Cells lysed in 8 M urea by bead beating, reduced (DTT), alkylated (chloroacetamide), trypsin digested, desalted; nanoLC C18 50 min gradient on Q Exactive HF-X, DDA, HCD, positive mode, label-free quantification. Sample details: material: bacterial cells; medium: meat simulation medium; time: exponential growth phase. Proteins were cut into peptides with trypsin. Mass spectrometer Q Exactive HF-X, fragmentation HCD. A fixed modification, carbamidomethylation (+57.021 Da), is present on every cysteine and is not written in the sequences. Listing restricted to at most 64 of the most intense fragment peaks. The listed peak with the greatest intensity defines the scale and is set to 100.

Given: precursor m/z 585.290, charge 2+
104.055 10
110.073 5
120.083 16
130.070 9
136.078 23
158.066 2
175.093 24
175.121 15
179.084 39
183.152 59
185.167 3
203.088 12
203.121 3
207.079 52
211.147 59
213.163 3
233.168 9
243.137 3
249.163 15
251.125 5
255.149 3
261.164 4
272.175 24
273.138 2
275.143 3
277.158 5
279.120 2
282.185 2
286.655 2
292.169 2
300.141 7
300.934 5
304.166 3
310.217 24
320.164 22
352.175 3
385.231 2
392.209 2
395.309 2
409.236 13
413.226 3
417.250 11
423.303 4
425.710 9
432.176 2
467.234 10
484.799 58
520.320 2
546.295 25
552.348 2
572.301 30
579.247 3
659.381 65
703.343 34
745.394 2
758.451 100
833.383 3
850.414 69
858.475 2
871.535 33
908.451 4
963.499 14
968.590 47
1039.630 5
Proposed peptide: [Carbamyl]-YIFMYHPR
Estimated confidence: 85%
Next best: none found
Mods: carbamylation on the N-terminus
Calculated monoisotopic mass: 1168.5488 Da
Share of listed intensity explained: 39%
Backbone bonds with an ion: 7 of 7
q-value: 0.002
Organism: Carnobacterium divergens
Identified fragments:
104.055 10 imm. M
110.073 5 imm. H
120.083 16 imm. F
130.070 9 unknown
136.078 23 imm. Y
158.066 2 unknown
175.093 24 unknown
175.121 15 y1
179.084 39 a1
183.152 59 unknown
185.167 3 unknown
203.088 12 unknown
203.121 3 unknown
207.079 52 b1
211.147 59 unknown
213.163 3 unknown
233.168 9 unknown
243.137 3 unknown
249.163 15 unknown
251.125 5 unknown
255.149 3 y2-NH3
261.164 4 unknown
272.175 24 y2
273.138 2 unknown
275.143 3 unknown
277.158 5 unknown
279.120 2 unknown
282.185 2 unknown
286.655 2 y4^2
292.169 2 a2
300.141 7 unknown
300.934 5 unknown
304.166 3 unknown
310.217 24 unknown
320.164 22 b2
352.175 3 y5^2
385.231 2 unknown
392.209 2 y3-NH3
395.309 2 unknown
409.236 13 y3
413.226 3 unknown
417.250 11 unknown
423.303 4 unknown
425.710 9 y6^2
432.176 2 int MYH
467.234 10 b3
484.799 58 unknown
520.320 2 unknown
546.295 25 unknown
552.348 2 unknown
572.301 30 y4
579.247 3 int FMYH
659.381 65 unknown
703.343 34 y5
745.394 2 unknown
758.451 100 unknown
833.383 3 y6-NH3
850.414 69 y6
858.475 2 unknown
871.535 33 unknown
908.451 4 unknown
963.499 14 y7
968.590 47 unknown
1039.630 5 unknown